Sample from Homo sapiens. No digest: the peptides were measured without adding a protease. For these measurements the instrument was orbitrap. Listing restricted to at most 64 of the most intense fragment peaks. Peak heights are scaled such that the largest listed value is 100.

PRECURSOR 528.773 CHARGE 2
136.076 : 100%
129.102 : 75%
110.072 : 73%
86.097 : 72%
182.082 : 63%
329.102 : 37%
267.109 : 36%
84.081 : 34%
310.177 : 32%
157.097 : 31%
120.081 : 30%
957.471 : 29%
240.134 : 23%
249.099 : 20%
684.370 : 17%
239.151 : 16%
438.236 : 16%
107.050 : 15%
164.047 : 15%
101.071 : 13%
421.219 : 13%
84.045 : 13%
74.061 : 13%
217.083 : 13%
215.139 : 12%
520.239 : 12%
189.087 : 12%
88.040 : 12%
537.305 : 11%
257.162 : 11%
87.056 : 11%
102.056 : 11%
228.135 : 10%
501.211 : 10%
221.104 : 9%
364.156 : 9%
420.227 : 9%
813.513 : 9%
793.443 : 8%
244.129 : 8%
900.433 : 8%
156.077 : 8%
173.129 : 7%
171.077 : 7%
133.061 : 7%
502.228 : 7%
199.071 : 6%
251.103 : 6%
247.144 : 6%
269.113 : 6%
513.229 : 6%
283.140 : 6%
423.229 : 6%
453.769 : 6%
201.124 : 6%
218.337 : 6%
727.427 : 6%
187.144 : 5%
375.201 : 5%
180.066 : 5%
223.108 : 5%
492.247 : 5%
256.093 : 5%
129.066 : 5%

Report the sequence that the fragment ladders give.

The precursor has m/z 528.773 and charge 2+, which gives a neutral mass of 1055.531 Da.

y ions in order from the C-terminus, measured from water plus a proton (19.018):
y1 182.082: +163.064 = Y
y2 310.177: +128.095 = K
y3 438.236: +128.059 = Q
y4 537.305: +99.069 = V
y5 684.370: +147.065 = F
y ion 957.471: +273.101 = a gap that could be S + W
The last y ion falls 99.07 short of MH+, which corresponds to V

b series, reading in from the N-terminus, initial value a proton (1.007):
b ion 157.097: +156.090 = a gap that could be R, or G + V
b ion 244.129: +87.032 = S
b ion 520.239: +276.110 = a gap that could be E + F

The complement of y 957.471 lies 57.02 from b 157.097: G
The complement of y 684.370 lies 129.05 from b 244.129: E

The sequence assigned to this spectrum is VGSEFVQKY, and its computed mass is 1055.529 Da.

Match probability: 99%
Annotation: 182.082: y1, 310.177: y2, 438.236: y3, 537.305: y4, 684.370: y5, 957.471: y8, 157.097: b2, 244.129: b3, 520.239: b5, 420.227: y3-H2O, 502.228: b5-H2O, 129.102: a2, 492.247: a5, 375.201: int(FVQ), 84.045: immonium E-H2O, 84.081: immonium K-NH3, 101.071: immonium Q, 102.056: immonium E, 120.081: immonium F, 136.076: immonium Y